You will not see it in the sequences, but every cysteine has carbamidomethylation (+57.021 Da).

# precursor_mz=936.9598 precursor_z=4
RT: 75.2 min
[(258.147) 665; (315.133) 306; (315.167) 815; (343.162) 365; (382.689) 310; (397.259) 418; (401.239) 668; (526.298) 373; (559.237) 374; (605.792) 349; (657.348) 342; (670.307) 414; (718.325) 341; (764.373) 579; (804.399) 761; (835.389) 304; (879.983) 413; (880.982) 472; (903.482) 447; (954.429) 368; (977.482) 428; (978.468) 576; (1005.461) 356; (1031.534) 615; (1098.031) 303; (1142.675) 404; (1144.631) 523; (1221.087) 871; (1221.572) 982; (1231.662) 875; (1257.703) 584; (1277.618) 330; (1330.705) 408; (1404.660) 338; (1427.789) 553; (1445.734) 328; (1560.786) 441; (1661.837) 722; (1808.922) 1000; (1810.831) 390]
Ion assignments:
y3 +HLK 397.259
y4 +E 526.298
y5 +M 657.348
y6 +F 804.399
y7 +V 903.482
y8 +Q 1031.534
y9 +L 1144.631
y10 +S 1231.662
y11 +V 1330.705
y12 +D 1445.734
y13 +D 1560.786
y14 +T 1661.837
y15 +F 1808.922
b9 977.482
b13-H2O 1404.660
internal SAV 258.147
internal ANE 315.133
internal GSAV 315.167
Best candidate: VNPSLTHNNPYANEAGSAVFTDDVSLQVFMEHLK
Confidence in the match: 0.90
Formula: C165H250N44O54S
Calculated mass: 3743.7890 Da
Precursor error: +5.6 ppm
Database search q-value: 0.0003
Precursor neutral mass: 3743.810 Da
Residues whose order the peaks leave open: V1-N9, P10-V19, H32-K34

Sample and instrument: The digest was prepared with trypsin. Fragmentation was done with HCD.